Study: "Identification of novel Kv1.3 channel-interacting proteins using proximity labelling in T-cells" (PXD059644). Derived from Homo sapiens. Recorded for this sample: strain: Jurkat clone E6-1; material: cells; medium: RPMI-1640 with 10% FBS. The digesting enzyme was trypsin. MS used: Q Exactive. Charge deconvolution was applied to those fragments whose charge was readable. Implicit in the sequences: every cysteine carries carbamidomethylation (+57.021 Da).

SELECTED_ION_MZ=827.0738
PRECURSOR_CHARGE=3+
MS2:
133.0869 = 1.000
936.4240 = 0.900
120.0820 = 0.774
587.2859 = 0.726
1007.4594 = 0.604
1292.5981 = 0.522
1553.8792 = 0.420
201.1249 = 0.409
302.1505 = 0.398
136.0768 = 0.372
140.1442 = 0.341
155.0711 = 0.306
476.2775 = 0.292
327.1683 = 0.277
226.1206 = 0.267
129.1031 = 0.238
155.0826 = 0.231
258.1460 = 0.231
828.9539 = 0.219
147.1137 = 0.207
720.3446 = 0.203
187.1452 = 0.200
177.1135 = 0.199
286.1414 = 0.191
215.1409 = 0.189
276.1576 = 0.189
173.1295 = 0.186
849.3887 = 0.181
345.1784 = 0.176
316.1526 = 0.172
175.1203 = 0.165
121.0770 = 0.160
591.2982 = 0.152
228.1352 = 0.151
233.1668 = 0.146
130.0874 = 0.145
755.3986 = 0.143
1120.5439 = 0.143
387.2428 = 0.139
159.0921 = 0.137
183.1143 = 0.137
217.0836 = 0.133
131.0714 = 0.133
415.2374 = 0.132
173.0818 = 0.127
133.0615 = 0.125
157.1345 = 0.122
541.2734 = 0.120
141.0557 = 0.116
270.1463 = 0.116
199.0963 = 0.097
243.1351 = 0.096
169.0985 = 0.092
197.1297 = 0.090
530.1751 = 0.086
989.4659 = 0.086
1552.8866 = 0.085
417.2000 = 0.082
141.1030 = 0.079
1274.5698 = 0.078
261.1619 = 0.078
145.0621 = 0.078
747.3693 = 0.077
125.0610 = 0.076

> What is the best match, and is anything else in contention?
GSVTLSDLPGFLGDLASEEDSIEK
How sure: 99%
Other contenders: n/a

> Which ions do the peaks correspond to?
mz,ion
936.4240,y8
120.0820,immonium F
587.2859,internal PGFLGD
1007.4594,y9
1292.5981,y12
302.1505,internal PGF
476.2775,y4
327.1683,b4-H2O
226.1206,b3-H2O
129.1031,y1-H2O
258.1460,y2-H2O
147.1137,y1
720.3446,y6
286.1414,internal LGD
276.1576,y2
849.3887,y7
345.1784,b4
316.1526,internal LSD
591.2982,y5
130.0874,y1-NH3
755.3986,b8-H2O
1120.5439,y10
415.2374,internal LPGF
417.2000,internal TLSD
1274.5698,y12-H2O
145.0621,b2

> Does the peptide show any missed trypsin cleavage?
None were missed.

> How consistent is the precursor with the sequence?
Using the theoretical m/z of 827.0744, one obtains an error of -0.7 ppm.